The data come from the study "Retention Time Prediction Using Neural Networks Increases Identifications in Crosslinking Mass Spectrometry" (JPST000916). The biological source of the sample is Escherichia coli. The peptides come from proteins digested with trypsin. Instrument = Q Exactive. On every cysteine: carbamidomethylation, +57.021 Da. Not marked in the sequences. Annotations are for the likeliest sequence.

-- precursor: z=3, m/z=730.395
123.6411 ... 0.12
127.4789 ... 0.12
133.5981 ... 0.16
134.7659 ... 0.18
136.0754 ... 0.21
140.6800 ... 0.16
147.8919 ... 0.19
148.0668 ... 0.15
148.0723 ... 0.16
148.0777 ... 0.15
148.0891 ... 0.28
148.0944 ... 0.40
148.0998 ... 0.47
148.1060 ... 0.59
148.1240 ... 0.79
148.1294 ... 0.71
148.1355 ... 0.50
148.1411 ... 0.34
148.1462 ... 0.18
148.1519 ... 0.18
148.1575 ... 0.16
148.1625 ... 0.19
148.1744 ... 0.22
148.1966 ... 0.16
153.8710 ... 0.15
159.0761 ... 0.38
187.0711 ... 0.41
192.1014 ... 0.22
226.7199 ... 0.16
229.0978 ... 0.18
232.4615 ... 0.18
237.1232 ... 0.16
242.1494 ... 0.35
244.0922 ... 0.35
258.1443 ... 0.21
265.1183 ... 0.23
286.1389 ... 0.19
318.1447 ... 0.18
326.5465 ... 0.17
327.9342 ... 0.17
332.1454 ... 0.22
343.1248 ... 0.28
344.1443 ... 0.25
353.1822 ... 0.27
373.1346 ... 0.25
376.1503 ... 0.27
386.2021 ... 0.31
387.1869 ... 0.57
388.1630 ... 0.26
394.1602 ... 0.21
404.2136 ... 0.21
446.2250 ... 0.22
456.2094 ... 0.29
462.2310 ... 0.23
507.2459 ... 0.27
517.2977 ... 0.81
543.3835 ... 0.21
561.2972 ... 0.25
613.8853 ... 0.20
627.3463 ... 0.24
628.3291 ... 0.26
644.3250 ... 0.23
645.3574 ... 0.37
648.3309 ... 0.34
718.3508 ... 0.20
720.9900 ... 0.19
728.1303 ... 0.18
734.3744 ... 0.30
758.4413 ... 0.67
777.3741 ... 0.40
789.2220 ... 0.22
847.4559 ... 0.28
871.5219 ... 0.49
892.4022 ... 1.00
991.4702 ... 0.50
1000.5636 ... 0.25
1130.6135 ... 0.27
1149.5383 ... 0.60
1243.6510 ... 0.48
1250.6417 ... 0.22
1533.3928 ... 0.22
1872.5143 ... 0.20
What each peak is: 404.2136 y3+, 517.2977 y4+, 645.3574 y5+, 758.4413 y6+, 871.5219 y7+, 1000.5636 y8+, 1243.6510 y10+, 265.1183 b2+, 394.1602 b3+, 507.2459 b4+, 734.3744 b6+, 847.4559 b7+, 258.1443 y2-H2O+, 386.2021 y3-H2O+, 387.1869 y3-NH3+, 627.3463 y5-H2O+, 628.3291 y5-NH3+, 376.1503 b3-H2O+, 237.1232 a2+, 373.1346 int. NEE, 136.0754 Imm-Y
Top candidate: YTELLNLVNEEILQLQEK (prob. 99%)
Modified residues: none | Chemical formula: C98H161N23O33 | Theoretical neutral mass: 2188.1627 Da | Share of listed intensity explained: 29% | Backbone bonds with an ion: 12 of 17 | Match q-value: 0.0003 | From protein: Cell division protein FtsA (ftsA, P0ABH2) | Residues: 301-318 | Species: Escherichia coli | Order not fixed by the main ion series: Y1-T2, L5-N6, N9-E10, Q16-K18